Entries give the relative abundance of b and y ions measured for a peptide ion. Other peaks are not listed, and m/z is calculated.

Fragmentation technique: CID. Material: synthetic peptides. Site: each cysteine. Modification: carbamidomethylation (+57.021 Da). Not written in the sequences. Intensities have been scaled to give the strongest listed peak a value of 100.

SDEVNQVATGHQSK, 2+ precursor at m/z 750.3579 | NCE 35
234.145 2 [y2]
332.109 16 [b3]
362.203 7 [y3]
364.688 1 [y7^2]
414.222 1 [y8^2]
431.177 9 [b4]
478.251 1 [y9^2]
499.262 8 [y4]
535.273 14 [y10^2]
545.220 4 [b5]
556.284 30 [y5]
584.807 18 [y11^2]
649.328 41 [y12^2]
657.331 45 [y6]
673.279 10 [b6]
677.305 1 [b13^2]
706.842 3 [y13^2]
728.369 100 [y7]
772.347 14 [b7]
827.437 45 [y8]
843.384 7 [b8]
944.432 5 [b9]
955.496 17 [y9]
1001.453 2 [b10]
1069.538 47 [y10]
1138.512 14 [b11]
1168.607 5 [y11]
1266.571 15 [b12]
1297.650 1 [y12]
1353.603 6 [b13]

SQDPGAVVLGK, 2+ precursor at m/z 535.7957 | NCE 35
204.134 5 [y2]
216.098 32 [b2]
258.181 1 [y5^2]
317.218 7 [y3]
322.211 1 [y7^2]
331.125 48 [b3]
370.737 1 [y8^2]
416.287 9 [y4]
428.178 5 [b4]
428.250 5 [y9^2]
485.199 1 [b5]
492.280 3 [y10^2]
515.355 5 [y5]
556.236 4 [b6]
586.392 1 [y6]
643.414 3 [y7]
655.305 7 [b7]
740.466 95 [y8]
754.373 7 [b8]
855.493 100 [y9]
867.457 8 [b9]
924.479 1 [b10]
983.552 1 [y10]

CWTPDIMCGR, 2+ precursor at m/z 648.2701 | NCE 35
232.140 1 [y2]
347.117 37 [b2]
376.165 1 [y6^2]
392.171 5 [y3]
424.691 5 [y7^2]
448.165 37 [b3]
475.215 5 [y8^2]
523.212 16 [y4]
636.296 7 [y5]
660.245 1 [b5]
751.323 2 [y6]
773.329 5 [b6]
848.375 100 [y7]
904.369 2 [b7]
949.423 47 [y8]
1064.400 2 [b8]
1121.421 1 [b9]
1135.502 1 [y9]

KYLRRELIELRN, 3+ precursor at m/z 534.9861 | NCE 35
203.128 1 [b3^2]
266.148 1 [y4^2]
281.179 1 [b4^2]
289.162 1 [y2]
292.166 1 [b2]
322.690 1 [y5^2]
359.230 3 [b5^2]
379.232 1 [y6^2]
402.246 7 [y3]
405.250 1 [b3]
423.751 9 [b6^2]
480.293 2 [b7^2]
531.289 1 [y4]
536.835 1 [b8^2]
561.351 1 [b4]
601.356 30 [b9^2]
644.373 3 [y5]
656.396 1 [y10^2]
657.898 4 [b10^2]
735.949 100 [b11^2]
737.928 4 [y11^2]
757.457 2 [y6]
886.499 1 [y7]
959.578 1 [b7]
1042.600 1 [y8]
1072.663 1 [b8]

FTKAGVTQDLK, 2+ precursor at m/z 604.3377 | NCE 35
249.123 5 [b2]
253.142 1 [b5^2]
260.197 45 [y2]
352.203 1 [y6^2]
353.200 1 [b7^2]
375.224 8 [y3]
377.218 9 [b3]
416.232 1 [y8^2]
417.229 1 [b8^2]
448.255 26 [b4]
474.743 2 [b9^2]
480.280 80 [y9^2]
503.282 5 [y4]
505.277 4 [b5]
530.803 20 [y10^2]
531.285 20 [b10^2]
604.330 1 [y5]
604.345 1 [b6]
703.398 10 [y6]
705.393 3 [b7]
760.420 79 [y7]
831.457 100 [y8]
833.452 5 [b8]
948.479 78 [b9]
959.552 20 [y9]
1060.600 1 [y10]
1061.563 13 [b10]

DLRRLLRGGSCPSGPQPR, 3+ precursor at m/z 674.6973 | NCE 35
193.113 1 [b3^2]
229.118 1 [b2]
249.145 1 [y4^2]
271.164 1 [b4^2]
272.172 14 [y2]
327.706 2 [b5^2]
369.698 7 [y7^2]
384.248 6 [b6^2]
385.219 6 [b3]
400.230 3 [y3]
449.714 3 [y8^2]
462.299 16 [b7^2]
490.809 3 [b8^2]
493.230 3 [y9^2]
497.283 10 [y4]
519.320 14 [b9^2]
521.740 4 [y10^2]
541.320 10 [b4]
550.251 2 [y11^2]
554.305 17 [y5]
562.836 3 [b10^2]
628.302 15 [y12^2]
641.337 14 [y6]
642.851 26 [b11^2]
684.844 12 [y13^2]
691.378 2 [b12^2]
738.389 56 [y7]
741.386 48 [y14^2]
763.404 8 [b14^2]
767.489 4 [b6]
811.931 11 [b15^2]
819.436 100 [y15^2]
875.960 39 [b16^2]
897.487 3 [y16^2]
898.420 11 [y8]
923.590 4 [b7]
924.487 32 [b17^2]
980.611 1 [b8]
985.452 4 [y9]
1037.633 1 [b9]
1042.474 6 [y10]
1099.495 32 [y11]
1124.665 1 [b10]
1481.764 1 [y14]

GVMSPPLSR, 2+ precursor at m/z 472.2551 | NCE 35
157.097 7 [b2]
175.119 23 [y1]
262.151 4 [y2]
285.174 16 [y5^2]
288.138 19 [b3]
328.690 3 [y6^2]
375.170 43 [b4]
375.235 43 [y3]
394.210 100 [y7^2]
472.222 1 [b5]
472.288 1 [y4]
569.275 76 [b6]
569.341 76 [y5]
656.373 55 [y6]
682.359 3 [b7]
769.391 7 [b8]
787.413 22 [y7]

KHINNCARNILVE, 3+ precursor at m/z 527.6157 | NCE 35
148.060 1 [y1]
247.129 6 [y2]
247.148 6 [b4^2]
266.161 1 [b2]
304.169 1 [b5^2]
360.213 1 [y3]
379.245 1 [b3]
384.185 1 [b6^2]
419.703 1 [b7^2]
493.288 1 [b4]
497.754 1 [b8^2]
544.779 1 [y9^2]
554.775 1 [b9^2]
587.340 1 [y5]
601.801 1 [y10^2]
607.331 1 [b5]
611.317 5 [b10^2]
658.343 1 [y11^2]
667.859 55 [b11^2]
717.393 100 [b12^2]
726.872 1 [y12^2]
743.441 1 [y6]
814.478 1 [y7]
838.399 1 [b7]
974.509 1 [y8]

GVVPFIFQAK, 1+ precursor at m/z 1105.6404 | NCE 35
346.208 2 [y3]
493.277 21 [y4]
500.287 1 [b5]
606.361 10 [y5]
613.371 8 [b6]
753.429 2 [y6]
760.439 6 [b7]
850.482 100 [y7]
888.498 12 [b8]
949.551 15 [y8]
959.535 21 [b9]
1048.619 1 [y9]